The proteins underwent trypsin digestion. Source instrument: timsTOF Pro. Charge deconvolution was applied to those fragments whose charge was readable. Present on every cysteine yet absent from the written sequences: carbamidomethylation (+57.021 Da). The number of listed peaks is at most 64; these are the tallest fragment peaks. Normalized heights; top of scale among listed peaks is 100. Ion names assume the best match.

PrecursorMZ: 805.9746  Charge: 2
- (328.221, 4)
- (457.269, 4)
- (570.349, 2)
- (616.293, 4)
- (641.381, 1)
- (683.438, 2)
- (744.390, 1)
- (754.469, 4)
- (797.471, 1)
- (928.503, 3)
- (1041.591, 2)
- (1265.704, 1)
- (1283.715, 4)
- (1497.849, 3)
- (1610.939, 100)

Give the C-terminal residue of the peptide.
Lysine, written K.

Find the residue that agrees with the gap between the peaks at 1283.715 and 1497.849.
The gap amounts to 214.134; the matching residue is lysine (K) with hydroxyisobutyrylation at residue mass 214.132.

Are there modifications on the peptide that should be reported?
Yes. Mods: hydroxyisobutyrylation on K2.

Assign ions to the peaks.
328.221 (b2) | 457.269 (b3) | 570.349 (b4) | 616.293 (y6) | 683.438 (b5) | 744.390 (y7) | 754.469 (b6) | 928.503 (y9) | 1041.591 (y10) | 1265.704 (y12-H2O) | 1283.715 (y12) | 1497.849 (y13) | 1610.939 (precursor)

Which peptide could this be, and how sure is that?
IK(+86.04)EIIALKPEGDAK
Probability correct: 90%
Other candidates: none found